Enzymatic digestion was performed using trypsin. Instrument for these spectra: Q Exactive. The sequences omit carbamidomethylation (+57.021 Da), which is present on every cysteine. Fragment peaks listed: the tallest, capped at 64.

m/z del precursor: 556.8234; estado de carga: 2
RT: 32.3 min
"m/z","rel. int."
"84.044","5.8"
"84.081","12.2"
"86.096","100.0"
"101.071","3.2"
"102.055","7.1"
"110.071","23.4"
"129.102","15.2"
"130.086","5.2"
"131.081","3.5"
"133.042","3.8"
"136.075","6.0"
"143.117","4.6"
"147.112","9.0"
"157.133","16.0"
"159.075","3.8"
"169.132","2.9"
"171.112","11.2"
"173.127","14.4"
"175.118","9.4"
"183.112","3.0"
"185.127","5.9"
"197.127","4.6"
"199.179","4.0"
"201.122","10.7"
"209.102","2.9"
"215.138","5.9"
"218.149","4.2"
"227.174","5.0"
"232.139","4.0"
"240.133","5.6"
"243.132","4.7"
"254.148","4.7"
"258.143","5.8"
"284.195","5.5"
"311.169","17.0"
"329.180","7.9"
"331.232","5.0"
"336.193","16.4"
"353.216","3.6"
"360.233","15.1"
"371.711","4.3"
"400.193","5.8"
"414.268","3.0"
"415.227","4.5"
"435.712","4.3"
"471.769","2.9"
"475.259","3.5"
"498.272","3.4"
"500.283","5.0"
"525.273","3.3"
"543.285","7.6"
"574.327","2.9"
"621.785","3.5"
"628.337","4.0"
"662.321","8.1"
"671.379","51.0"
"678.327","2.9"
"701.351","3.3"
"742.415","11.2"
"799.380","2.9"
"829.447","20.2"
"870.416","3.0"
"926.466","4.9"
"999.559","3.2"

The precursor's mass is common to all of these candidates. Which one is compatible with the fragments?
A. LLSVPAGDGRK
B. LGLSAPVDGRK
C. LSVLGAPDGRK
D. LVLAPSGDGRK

Option: B; peptide: LGLSAPVDGRK. Ion matches (b and y): 6 for A, 15 for B, 6 for C and 5 for D.

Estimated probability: 0.99
Peaks accounted for: 147.112: y1; 360.233: y3; 475.259: y4; 574.327: y5; 671.379: y6; 336.193: y6^2; 742.415: y7; 371.711: y7^2; 829.447: y8; 415.227: y8^2; 471.769: y9^2; 999.559: y10; 500.283: y10^2; 171.112: b2; 284.195: b3; 129.102: y1-18; 130.086: y1-17; 353.216: b4-18; 143.117: a2; 131.081: internal-SA-28; 159.075: internal-SA; 169.132: internal-PV-28; 173.127: internal-LS-28; 183.112: internal-LS-18; 197.127: internal-PV; 201.122: internal-LS; 240.133: internal-GLS-18; 258.143: internal-GLS; 329.180: internal-GLSA; 525.273: internal-PVDGR; 84.081: imm. K-17; 86.096: imm. L/I